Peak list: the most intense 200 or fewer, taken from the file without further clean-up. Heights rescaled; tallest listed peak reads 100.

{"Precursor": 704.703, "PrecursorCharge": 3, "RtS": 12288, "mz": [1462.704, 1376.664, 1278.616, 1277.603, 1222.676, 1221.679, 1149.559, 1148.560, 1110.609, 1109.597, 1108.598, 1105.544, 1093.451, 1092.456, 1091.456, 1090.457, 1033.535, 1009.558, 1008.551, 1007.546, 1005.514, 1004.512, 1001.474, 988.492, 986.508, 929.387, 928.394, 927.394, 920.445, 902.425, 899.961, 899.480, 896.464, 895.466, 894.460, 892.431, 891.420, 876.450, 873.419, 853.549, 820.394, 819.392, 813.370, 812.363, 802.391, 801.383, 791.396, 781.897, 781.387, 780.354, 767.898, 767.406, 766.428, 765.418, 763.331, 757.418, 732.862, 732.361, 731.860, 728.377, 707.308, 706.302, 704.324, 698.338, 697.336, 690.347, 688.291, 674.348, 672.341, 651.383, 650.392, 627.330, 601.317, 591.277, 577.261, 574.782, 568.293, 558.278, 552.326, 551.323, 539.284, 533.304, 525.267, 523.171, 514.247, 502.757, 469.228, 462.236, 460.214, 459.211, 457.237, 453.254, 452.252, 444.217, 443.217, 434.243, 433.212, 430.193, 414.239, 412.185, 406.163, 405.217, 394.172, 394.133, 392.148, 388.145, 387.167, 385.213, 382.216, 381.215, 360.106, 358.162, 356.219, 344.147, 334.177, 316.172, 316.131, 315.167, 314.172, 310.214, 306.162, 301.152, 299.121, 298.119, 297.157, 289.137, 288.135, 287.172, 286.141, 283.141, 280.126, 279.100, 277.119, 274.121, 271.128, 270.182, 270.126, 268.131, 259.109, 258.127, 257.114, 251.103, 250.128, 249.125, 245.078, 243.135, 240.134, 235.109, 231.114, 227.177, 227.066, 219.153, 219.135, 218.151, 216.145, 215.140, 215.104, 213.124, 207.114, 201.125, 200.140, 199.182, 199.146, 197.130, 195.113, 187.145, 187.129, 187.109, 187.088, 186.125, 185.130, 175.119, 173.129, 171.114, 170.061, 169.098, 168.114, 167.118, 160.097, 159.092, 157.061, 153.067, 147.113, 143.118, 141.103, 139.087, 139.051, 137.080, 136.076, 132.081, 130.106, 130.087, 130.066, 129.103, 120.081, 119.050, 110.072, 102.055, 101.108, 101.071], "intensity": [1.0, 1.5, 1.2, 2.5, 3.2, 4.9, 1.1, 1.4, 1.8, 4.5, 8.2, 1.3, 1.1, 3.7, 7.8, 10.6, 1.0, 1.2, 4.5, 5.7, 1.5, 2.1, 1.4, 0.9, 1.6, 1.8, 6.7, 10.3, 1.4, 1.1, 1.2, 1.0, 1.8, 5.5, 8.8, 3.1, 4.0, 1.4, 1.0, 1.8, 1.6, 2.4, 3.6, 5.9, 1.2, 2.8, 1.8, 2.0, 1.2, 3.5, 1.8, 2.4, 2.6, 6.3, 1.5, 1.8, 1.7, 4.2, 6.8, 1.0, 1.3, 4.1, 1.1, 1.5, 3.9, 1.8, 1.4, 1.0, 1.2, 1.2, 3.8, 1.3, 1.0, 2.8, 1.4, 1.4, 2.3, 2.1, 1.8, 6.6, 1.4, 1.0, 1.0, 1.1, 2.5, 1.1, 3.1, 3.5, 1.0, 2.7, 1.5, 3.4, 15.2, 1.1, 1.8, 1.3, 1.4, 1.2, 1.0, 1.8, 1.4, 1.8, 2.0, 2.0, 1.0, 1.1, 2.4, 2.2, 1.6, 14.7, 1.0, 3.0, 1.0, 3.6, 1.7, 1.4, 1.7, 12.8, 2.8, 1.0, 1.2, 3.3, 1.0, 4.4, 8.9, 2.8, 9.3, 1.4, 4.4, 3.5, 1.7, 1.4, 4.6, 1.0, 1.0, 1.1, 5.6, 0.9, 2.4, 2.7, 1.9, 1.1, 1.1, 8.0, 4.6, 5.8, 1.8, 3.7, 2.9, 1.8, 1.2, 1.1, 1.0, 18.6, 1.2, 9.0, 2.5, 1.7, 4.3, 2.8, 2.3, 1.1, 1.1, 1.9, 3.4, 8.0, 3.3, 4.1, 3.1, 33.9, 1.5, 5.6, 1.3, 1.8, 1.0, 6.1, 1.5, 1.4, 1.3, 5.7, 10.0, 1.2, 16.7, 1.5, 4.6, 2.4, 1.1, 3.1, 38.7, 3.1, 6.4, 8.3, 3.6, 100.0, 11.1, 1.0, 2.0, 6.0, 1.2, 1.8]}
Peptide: GKEFEDGKLTLEDVVAYAK
Confidence: confident, 99%
Mods: none
Formula: C95H150N22O32
Calculated mass: 2111.0787 Da
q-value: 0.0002
Observed mass: 2111.087 Da
Peak annotations: 147.113 y1, 218.151 y2, 381.215 y3, 452.252 y4, 551.323 y5, 650.392 y6, 765.418 y7, 894.460 y8, 1007.546 y9, 1108.598 y10, 1221.679 y11, 899.480 y16^2, 186.125 b2, 315.167 b3, 462.236 b4, 591.277 b5, 763.331 b7, 891.420 b8, 1004.512 b9, 502.757 b9^2, 674.348 b12^2, 1462.704 b13, 731.860 b13^2, 781.387 b14^2, 129.103 y1-H2O, 130.087 y1-NH3, 200.140 y2-H2O, 201.125 y2-NH3, 434.243 y4-H2O, 876.450 y8-H2O, 168.114 b2-H2O, 169.098 b2-NH3, 297.157 b3-H2O, 688.291 b6-H2O, 873.419 b8-H2O, 986.508 b9-H2O, 601.317 b11-NH3^2, 287.172 a3, 143.118 VA-CO internal, 171.114 VA internal, 187.109 DV-CO internal, 187.145 LT-CO internal, 197.130 LT-H2O internal, 199.146 VV internal, 207.114 AY-CO internal, 215.104 DV internal, 215.140 LT internal, 227.066 ED-H2O internal, 235.109 AY internal, 243.135 LE internal, 245.078 ED internal, 249.125 EF-CO internal, 259.109 EF-H2O internal, 270.182 VVA internal, 277.119 EF internal, 301.152 DGK internal, 314.172 DVV internal, 334.177 VAY internal, 344.147 EDV internal, 358.162 LED internal, 385.213 DVVA internal, 392.148 FED internal, 405.217 KEF internal, 406.163 EFE internal, 414.239 DGKL internal, 430.193 EDGK internal, 443.217 EDVV internal, 459.211 TLED internal, 101.108 imm. K, 102.055 imm. E, 120.081 imm. F, 136.076 imm. Y, 130.106 y1-H2O M+1, 137.080 imm. Y M+1, 187.129 b2 M+1, 216.145 LT internal M+1, 219.153 y2 M+1, 250.128 EF-CO internal M+1, 316.172 b3 M+1, 382.216 y3 M+1, 444.217 EDVV internal M+1, 453.254 y4 M+1, 460.214 TLED internal M+1, 552.326 y5 M+1, 732.361 b13^2 M+1, 732.862 b13^2 M+2, 766.428 y7 M+1, 892.431 b8 M+1, 895.466 y8 M+1, 896.464 y8 M+2, 1005.514 b9 M+1, 1008.551 y9 M+1, 1009.558 y9 M+2, 1109.597 y10 M+1, 1110.609 y10 M+2, 1222.676 y11 M+1

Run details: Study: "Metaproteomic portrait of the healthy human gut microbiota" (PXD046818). Recorded for this sample: organism: human gut metagenome; material: feces; clinical group: healthy. Protease: trypsin. Tandem mass spectra were obtained on orbitrap by means of HCD fragmentation.